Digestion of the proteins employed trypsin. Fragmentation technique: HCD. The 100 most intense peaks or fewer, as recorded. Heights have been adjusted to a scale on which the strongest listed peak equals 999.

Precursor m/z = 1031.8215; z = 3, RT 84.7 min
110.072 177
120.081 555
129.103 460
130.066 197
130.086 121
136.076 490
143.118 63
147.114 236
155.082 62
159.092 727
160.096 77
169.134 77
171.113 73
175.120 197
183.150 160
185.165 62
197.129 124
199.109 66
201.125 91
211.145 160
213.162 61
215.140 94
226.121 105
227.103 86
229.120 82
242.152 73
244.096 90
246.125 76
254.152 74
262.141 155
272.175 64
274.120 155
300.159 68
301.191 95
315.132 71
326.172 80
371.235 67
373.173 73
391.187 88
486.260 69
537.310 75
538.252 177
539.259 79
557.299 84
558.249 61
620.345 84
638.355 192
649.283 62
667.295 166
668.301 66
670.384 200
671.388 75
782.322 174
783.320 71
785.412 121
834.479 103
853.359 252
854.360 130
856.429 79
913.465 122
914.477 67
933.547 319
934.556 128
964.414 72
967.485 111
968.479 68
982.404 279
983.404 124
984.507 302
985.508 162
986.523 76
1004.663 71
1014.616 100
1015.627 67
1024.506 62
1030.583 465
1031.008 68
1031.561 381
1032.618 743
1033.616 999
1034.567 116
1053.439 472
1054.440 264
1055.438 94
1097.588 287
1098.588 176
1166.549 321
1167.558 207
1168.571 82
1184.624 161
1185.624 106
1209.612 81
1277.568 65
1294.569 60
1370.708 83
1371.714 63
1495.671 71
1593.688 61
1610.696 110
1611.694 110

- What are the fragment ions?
  120.081 (imm. F), 129.103 (y1-H2O), 130.086 (y1-NH3), 147.114 (y1), 159.092 (imm. W), 160.096 (imm. W M+1), 201.125 (internal IS), 229.120 (internal ID), 242.152 (internal QL), 244.096 (internal DQ), 246.125 (internal SW-CO), 262.141 (y2), 274.120 (internal SW), 300.159 (internal DAI), 315.132 (internal DQA), 371.235 (b3), 373.173 (y3-H2O), 391.187 (y3), 486.260 (b4), 538.252 (y4), 539.259 (y4 M+1), 557.299 (b5), 649.283 (y5-H2O), 667.295 (y5), 668.301 (y5 M+1), 670.384 (b6), 671.388 (b6 M+1), 782.322 (y6), 783.320 (y6 M+1), 785.412 (b7), 853.359 (y7), 854.360 (y7 M+1), 913.465 (b8), 914.477 (b8 M+1), 964.414 (y8-H2O), 967.485 (b9-NH3), 968.479 (b9-NH3 M+1), 982.404 (y8), 983.404 (y8 M+1), 984.507 (b9), 985.508 (b9 M+1), 1053.439 (y9), 1054.440 (y9 M+1), 1055.438 (y9 M+2), 1097.588 (b10), 1098.588 (b10 M+1), 1166.549 (y10), 1167.558 (y10 M+1), 1168.571 (y10 M+2), 1184.624 (b11), 1185.624 (b11 M+1), 1277.568 (y11-NH3), 1294.569 (y11), 1370.708 (b12), 1371.714 (b12 M+1), 1495.671 (y13), 1593.688 (y14-NH3), 1610.696 (y14), 1611.694 (y14 M+1)

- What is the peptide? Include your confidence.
  KIEDAIDQAISWLDSNQLAEADEFEDK
Confidence: secure, 99%

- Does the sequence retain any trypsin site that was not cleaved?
  1, C-terminal to K1.

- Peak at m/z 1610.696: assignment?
  m/z 1610.696 corresponds to y14, i.e. the last 14 residues (DSNQLAEADEFEDK), charge 1+.